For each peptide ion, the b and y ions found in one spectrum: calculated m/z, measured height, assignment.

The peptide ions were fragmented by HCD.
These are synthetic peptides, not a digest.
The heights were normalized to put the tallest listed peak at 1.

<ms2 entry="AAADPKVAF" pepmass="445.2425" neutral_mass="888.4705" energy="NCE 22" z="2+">
<peak_mz>818.441 747.404 724.399 676.366 653.362 561.340 554.293 464.287 409.724 374.205 362.703 338.687 329.146 281.173 237.123 214.119 166.086 143.081</peak_mz>
<int>0.040 0.520 0.210 0.200 0.110 0.830 0.020 0.020 0.110 0.070 0.040 0.020 0.300 0.140 0.130 0.220 0.440 1.000</int>
<assignment>"y8" "y7" "b8" "y6" "b7" "y5" "b6" "y4" "y8 2+" "y7 2+" "b8 2+" "y6 2+" "b4" "y5 2+" "y2" "b3" "y1" "b2"</assignment>
</ms2>

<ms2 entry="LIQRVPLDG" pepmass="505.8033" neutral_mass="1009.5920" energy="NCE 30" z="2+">
<peak_mz>897.515 820.540 784.431 707.456 656.373 610.404 511.335 500.271 468.287 449.261 410.774 401.203 354.232 305.705 256.171 227.175 191.066</peak_mz>
<int>0.110 0.280 1.000 0.040 0.130 0.470 0.180 0.040 0.040 0.050 0.050 0.260 0.250 0.130 0.030 0.250 0.250</int>
<assignment>"y8" "b7" "y7" "b6" "y6" "b5" "b4" "y5" "b8 2+" "y8 2+" "b7 2+" "y4" "b6 2+" "b5 2+" "b4 2+" "b2" "y2"</assignment>
</ms2>

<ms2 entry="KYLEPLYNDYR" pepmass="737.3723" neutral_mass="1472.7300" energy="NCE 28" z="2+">
<peak_mz>1345.642 1182.579 1136.562 1069.495 940.452 843.400 730.315 567.252 534.292 470.730 405.250 338.182 292.166 175.119</peak_mz>
<int>0.150 0.380 0.220 0.280 1.000 0.020 0.050 0.030 0.240 0.050 0.110 0.630 0.100 0.040</int>
<assignment>"y10" "y9" "b9" "y8" "y7" "y6" "y5" "y4" "b4" "y7 2+" "b3" "y2" "b2" "y1"</assignment>
</ms2>

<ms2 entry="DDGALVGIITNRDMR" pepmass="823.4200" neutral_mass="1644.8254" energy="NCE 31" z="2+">
<peak_mz>1471.721 1340.680 1225.654 1174.636 1075.568 1018.546 792.378 765.906 708.393 679.882 644.364 628.294 587.822 571.272 538.287 472.204 421.186 359.120 306.159 288.083 231.061 175.119</peak_mz>
<int>0.020 0.380 0.050 0.030 0.080 0.010 0.030 0.300 0.560 0.020 0.030 0.020 0.020 0.010 0.030 0.060 0.020 0.140 1.000 0.070 0.010 0.160</int>
<assignment>"b14" "b13" "b12" "y10" "y9" "y8" "y6" "y14 2+" "y13 2+" "y12 2+" "y11 2+" "b7" "y10 2+" "b6" "y9 2+" "b5" "y3" "b4" "y2" "b3" "b2" "y1"</assignment>
</ms2>

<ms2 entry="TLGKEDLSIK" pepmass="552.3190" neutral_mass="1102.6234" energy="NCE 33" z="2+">
<peak_mz>1002.583 957.525 889.499 844.441 832.477 757.409 704.383 644.325 575.340 529.298 501.795 460.313 445.253 416.742 347.229 272.160 260.197 215.139 147.113</peak_mz>
<int>0.040 0.040 1.000 0.070 0.120 0.030 0.320 0.100 0.110 0.040 0.180 0.200 0.310 0.030 0.100 0.030 0.090 0.200 0.490</int>
<assignment>"y9" "b9" "y8" "b8" "y7" "b7" "y6" "b6" "y5" "b5" "y9 2+" "y4" "y8 2+" "y7 2+" "y3" "b3" "y2" "b2" "y1"</assignment>
</ms2>

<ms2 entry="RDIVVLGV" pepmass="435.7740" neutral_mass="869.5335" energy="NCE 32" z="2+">
<peak_mz>753.462 696.440 583.356 484.288 385.219 288.192 272.135 175.108 118.086</peak_mz>
<int>0.290 0.440 1.000 0.370 0.070 0.060 0.050 0.500 0.250</int>
<assignment>"b7" "b6" "b5" "b4" "b3" "y3" "b2" "y2" "y1"</assignment>
</ms2>

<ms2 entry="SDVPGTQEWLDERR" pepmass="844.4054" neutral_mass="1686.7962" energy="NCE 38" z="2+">
<peak_mz>1386.676 1289.623 1113.521 1003.496 874.453 743.376 693.842 688.374 645.315 616.805 575.290 566.281 502.251 460.263 399.187 331.220 302.135 203.066 175.119</peak_mz>
<int>0.040 0.010 0.010 0.030 0.050 0.800 1.000 0.040 0.080 0.070 0.050 0.040 0.010 0.370 0.010 0.190 0.060 0.270 0.590</int>
<assignment>"y11" "y10" "b10" "y7" "y6" "y12 2+" "y11 2+" "y5" "y10 2+" "y9 2+" "y4" "y8 2+" "y7 2+" "y3" "b4" "y2" "b3" "b2" "y1"</assignment>
</ms2>

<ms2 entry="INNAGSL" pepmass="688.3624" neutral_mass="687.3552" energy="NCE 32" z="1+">
<peak_mz>575.278 557.268 470.236 461.235 413.214 347.193 342.177 276.155 228.134 219.134 132.102</peak_mz>
<int>0.090 0.110 0.070 0.160 0.410 0.070 1.000 0.080 0.900 0.070 0.040</int>
<assignment>"y6" "b6" "b5" "y5" "b4" "y4" "b3" "y3" "b2" "y2" "y1"</assignment>
</ms2>